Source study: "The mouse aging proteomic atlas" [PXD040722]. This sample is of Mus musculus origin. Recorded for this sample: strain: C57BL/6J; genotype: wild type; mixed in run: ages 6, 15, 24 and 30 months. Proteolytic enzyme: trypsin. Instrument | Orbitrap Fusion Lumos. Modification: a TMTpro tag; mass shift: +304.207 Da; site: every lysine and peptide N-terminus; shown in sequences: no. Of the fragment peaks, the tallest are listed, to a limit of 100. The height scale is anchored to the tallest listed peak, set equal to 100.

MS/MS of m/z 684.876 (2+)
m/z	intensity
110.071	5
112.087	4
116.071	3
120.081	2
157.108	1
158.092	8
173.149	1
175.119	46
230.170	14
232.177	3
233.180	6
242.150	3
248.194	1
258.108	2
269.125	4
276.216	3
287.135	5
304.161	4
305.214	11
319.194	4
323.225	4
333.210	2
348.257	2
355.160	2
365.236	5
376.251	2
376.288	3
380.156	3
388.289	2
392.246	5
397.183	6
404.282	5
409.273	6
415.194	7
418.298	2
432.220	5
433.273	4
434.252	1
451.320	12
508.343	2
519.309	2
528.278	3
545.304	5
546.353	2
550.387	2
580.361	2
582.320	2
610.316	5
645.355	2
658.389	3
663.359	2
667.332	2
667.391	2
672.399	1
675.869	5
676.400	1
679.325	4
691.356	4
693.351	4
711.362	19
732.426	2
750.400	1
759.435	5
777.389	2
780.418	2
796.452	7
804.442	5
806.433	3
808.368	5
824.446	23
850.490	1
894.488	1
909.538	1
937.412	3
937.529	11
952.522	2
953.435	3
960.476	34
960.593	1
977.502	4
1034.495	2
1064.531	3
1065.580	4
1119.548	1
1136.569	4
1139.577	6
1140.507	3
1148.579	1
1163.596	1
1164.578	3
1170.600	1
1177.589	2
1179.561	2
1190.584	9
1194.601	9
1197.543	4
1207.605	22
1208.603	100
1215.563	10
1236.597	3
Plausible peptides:
- SW[Dioxidation]TIIQER	90%
PTMs: dioxidation on W2; Molecular formula: C54[13C]7H98N14[15N]2O19; Theoretical neutral mass: 1367.7370 Da; Bonds covered: 7 of 7; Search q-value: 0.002
What each peak is:
175.119 y1
304.161 y2
432.220 y3
545.304 y4
658.389 y5
759.435 y6
977.502 y7
392.246 b1
610.316 b2
711.362 b3
824.446 b4
937.529 b5
1065.580 b6
157.108 y1-H2O
158.092 y1-NH3
287.135 y2-NH3
415.194 y3-NH3
528.278 y4-NH3
960.476 y7-NH3
693.351 b3-H2O
806.433 b4-H2O
582.320 a2
796.452 a4
909.538 a5
675.869 precursor-H2O 2+
112.087 imm R-NH3
305.214 cleaved tag